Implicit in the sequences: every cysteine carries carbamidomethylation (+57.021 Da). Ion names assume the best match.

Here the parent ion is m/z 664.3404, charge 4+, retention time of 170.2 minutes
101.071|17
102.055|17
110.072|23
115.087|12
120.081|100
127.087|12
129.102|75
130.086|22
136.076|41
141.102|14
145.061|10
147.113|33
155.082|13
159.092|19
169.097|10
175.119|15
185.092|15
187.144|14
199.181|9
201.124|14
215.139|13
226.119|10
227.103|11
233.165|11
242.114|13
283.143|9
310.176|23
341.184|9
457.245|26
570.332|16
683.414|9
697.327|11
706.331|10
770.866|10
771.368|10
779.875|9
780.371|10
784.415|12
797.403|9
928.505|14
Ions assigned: 101.07 [immonium Q] | 102.06 [immonium E] | 110.07 [immonium H] | 120.08 [immonium F] | 129.10 [y1-18] | 130.09 [y1-17] | 136.08 [immonium Y] | 141.10 [PA-28 internal] | 145.06 [a2] | 147.11 [y1] | 169.10 [PA internal] | 187.14 [TL-28 internal] | 215.14 [TL internal] | 226.12 [PAG internal] | 310.18 [y2] | 457.25 [y3] | 570.33 [y4] | 683.41 [y5] | 770.87 [b14-18^2] | 771.37 [b14-18^2 13C] | 779.88 [b14^2] | 780.37 [b14^2 13C] | 928.51 [y8]
Match: N[+0.9840]GQNAAVVHRFESFPAGSTLIFYK
Match probability: 75%
Close rivals: NGQN[+0.9840]AAVVHRFESFPAGSTLIFYK - 10%
From protein: Torsin-1A-interacting protein 1 (TOR1AIP1, Q5JTV8); Location: 471-494; Species: Homo sapiens; Precursor neutral mass: 2653.332 Da

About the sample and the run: The sample was sourced from Homo sapiens. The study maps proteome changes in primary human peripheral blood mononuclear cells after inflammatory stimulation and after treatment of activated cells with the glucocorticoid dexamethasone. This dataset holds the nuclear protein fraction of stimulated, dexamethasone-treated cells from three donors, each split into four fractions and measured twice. Recorded for this sample: material: peripheral blood mononuclear cells; treatment: inflammatory stimulation plus dexamethasone; extract: nuclear proteins; method: Q Exactive LC-MS/MS. Proteolysis: trypsin. Fragmentation type: HCD.